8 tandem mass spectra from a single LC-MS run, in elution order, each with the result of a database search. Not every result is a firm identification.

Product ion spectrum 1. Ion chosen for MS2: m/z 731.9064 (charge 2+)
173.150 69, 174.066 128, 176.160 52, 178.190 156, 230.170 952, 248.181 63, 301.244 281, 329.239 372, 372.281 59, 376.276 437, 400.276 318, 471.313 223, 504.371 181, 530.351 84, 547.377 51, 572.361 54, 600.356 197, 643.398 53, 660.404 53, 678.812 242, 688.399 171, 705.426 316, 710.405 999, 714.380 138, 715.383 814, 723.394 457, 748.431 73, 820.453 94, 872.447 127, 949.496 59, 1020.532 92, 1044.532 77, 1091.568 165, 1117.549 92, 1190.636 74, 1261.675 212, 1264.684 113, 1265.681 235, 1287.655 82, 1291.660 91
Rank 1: no reliable match
Neutral mass: 1461.798 Da

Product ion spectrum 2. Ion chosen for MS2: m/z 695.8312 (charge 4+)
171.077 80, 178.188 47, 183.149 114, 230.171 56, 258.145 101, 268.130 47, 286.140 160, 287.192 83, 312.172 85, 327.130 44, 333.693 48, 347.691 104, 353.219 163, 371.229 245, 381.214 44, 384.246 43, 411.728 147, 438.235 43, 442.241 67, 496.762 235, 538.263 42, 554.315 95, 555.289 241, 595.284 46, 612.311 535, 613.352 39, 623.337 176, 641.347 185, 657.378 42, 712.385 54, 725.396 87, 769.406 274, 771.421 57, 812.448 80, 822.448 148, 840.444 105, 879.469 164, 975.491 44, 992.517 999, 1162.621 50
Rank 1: unassigned
Neutral mass: 2779.296 Da

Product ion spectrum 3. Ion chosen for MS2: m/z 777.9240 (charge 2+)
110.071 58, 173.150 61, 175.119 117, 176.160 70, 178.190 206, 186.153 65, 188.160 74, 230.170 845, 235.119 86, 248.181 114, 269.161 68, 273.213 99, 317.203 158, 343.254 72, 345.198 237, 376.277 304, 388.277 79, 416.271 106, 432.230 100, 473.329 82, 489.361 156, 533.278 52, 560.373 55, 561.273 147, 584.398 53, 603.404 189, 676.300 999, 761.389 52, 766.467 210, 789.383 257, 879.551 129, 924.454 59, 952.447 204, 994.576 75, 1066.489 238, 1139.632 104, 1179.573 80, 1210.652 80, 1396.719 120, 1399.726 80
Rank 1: [TMT6plex]-DSEDIYNLK[TMT6plex]
Probability: 99%
Modified residues: a TMT 6/10/11-plex tag on the N-terminus and a TMT 6/10/11-plex tag on K9
Monoisotopic mass: 1553.8343 Da
Source protein: Carboxymethylenebutenolidase homolog (CMBL, Q96DG6)
Neutral mass: 1553.833 Da
Labelled peaks:
- intact tag, 230.170
- a1, 317.203
- b1, 345.198
- y1, 376.277
- b2, 432.230
- y2, 489.361
- a3, 533.278
- b3, 561.273
- y3, 603.404
- b4, 676.300
- a5, 761.389
- y4, 766.467
- b5, 789.383
- y5, 879.551
- a6, 924.454
- b6, 952.447
- y6, 994.576
- b7, 1066.489
- b8, 1179.573
- y8, 1210.652

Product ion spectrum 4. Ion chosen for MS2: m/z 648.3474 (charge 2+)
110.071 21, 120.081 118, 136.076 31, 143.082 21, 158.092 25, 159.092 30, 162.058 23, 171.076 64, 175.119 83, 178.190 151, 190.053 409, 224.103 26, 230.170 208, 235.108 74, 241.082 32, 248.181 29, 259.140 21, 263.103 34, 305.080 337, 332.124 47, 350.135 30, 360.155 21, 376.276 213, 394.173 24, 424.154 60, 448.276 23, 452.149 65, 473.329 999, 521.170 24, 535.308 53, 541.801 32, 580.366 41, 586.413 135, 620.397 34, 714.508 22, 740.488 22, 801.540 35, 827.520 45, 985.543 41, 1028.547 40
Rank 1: none found
Neutral mass: 1294.680 Da

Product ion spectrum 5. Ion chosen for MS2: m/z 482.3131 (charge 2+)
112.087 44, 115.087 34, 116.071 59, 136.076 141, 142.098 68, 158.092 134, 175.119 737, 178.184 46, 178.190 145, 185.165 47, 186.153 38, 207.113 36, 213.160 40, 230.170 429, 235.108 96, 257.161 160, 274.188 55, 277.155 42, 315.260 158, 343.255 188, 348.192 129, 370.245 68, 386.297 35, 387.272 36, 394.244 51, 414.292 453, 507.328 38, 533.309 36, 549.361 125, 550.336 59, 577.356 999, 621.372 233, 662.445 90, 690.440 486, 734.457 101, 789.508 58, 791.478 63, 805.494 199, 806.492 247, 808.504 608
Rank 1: no peptide assigned
Neutral mass: 962.612 Da

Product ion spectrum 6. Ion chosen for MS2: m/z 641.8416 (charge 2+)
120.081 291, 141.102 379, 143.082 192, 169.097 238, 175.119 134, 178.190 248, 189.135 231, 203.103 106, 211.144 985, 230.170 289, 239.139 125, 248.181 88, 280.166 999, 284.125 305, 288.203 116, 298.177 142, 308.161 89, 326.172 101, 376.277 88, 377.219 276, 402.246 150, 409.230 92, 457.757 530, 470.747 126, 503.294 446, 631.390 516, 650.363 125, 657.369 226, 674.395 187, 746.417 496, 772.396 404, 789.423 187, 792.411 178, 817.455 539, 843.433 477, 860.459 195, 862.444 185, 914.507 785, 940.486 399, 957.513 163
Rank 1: unidentified
Neutral mass: 1281.669 Da

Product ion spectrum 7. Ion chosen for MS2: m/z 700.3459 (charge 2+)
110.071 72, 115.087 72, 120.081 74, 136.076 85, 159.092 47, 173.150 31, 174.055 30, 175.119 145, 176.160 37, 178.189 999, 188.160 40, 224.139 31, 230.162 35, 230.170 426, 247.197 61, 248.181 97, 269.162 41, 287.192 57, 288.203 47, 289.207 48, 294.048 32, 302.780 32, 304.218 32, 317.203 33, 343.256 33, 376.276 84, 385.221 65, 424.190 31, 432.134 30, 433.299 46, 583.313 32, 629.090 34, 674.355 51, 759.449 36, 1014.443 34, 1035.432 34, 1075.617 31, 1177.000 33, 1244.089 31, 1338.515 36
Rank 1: unidentified
Neutral mass: 1398.677 Da

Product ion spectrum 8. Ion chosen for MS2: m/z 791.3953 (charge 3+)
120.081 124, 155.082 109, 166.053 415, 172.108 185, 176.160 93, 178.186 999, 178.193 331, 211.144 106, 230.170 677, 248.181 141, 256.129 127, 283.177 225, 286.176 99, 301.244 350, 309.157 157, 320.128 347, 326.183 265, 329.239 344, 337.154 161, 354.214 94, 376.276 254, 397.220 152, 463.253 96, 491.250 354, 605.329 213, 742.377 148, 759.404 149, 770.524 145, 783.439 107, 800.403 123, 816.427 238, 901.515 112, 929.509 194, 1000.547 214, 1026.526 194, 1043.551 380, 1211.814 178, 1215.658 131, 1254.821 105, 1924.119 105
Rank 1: unidentified
Neutral mass: 2371.164 Da

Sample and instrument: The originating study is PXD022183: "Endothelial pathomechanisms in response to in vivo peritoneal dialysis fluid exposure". Taxonomy: Homo sapiens. The digest was prepared with trypsin. These are HCD spectra acquired on Q Exactive.